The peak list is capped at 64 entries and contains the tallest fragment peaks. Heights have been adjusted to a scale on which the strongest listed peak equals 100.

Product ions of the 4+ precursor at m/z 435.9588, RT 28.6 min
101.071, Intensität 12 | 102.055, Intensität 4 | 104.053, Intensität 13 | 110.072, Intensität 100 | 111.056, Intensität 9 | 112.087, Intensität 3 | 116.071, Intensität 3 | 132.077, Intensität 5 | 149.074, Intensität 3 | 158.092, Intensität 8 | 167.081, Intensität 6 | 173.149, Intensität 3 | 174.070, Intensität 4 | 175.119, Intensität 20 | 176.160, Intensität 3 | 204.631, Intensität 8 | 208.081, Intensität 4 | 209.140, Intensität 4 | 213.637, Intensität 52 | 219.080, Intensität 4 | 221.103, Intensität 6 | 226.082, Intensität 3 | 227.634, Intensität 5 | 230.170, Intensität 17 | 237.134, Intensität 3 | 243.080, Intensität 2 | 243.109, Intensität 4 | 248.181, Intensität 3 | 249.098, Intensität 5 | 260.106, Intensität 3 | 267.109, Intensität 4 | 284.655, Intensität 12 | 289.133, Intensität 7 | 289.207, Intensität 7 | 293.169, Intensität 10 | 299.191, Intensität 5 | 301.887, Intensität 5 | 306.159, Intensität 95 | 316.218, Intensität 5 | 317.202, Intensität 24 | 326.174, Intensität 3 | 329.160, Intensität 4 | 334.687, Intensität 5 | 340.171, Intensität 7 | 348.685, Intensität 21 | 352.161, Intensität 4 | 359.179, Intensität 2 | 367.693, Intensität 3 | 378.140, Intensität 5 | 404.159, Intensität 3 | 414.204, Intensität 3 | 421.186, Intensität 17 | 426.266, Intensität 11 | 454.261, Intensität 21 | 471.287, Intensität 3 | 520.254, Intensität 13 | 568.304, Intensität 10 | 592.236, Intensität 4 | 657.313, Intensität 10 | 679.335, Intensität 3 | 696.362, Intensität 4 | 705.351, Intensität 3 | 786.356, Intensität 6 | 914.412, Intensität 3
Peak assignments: 101.071 imm Q; 102.055 imm E; 104.053 imm M; 110.072 imm H; 112.087 imm R-17; 158.092 y1-17; 175.119 y1; 209.140 int. HV-28; 227.634 b2(2+); 230.170 cleaved tag; 237.134 int. HV; 243.109 int. NQ; 249.098 int. EH-18; 260.106 int. QM; 267.109 int. EH; 284.655 b3(2+); 289.133 y2-17; 289.207 a1; 306.159 y2; 317.202 b1; 329.160 y5(2+); 340.171 b4-17(2+); 348.685 b4(2+); 352.161 int. HVD; 404.159 y3-17; 414.204 b5(2+); 421.186 y3; 426.266 a2; 454.261 b2; 520.254 y4; 568.304 b3; 657.313 y5; 679.335 b4-17; 696.362 b4; 786.356 y6; 914.412 y7
Best candidate: (+229.16)-SHNQMQEHVDMR
Confidence: confident, 99%
Matched intensity: 74%
Cleavages seen: 11 of 11
Specificity: one end was not made by the enzyme

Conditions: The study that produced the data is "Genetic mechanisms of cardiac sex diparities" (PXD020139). This sample is of Mus musculus origin. Experimental condition: material: heart; mixed conditions: sexes and strains or genotypes in one TMT set; fraction: 3. The proteins were cleaved with trypsin. The measurements used Q Exactive HF as the mass spectrometer and HCD for fragmentation.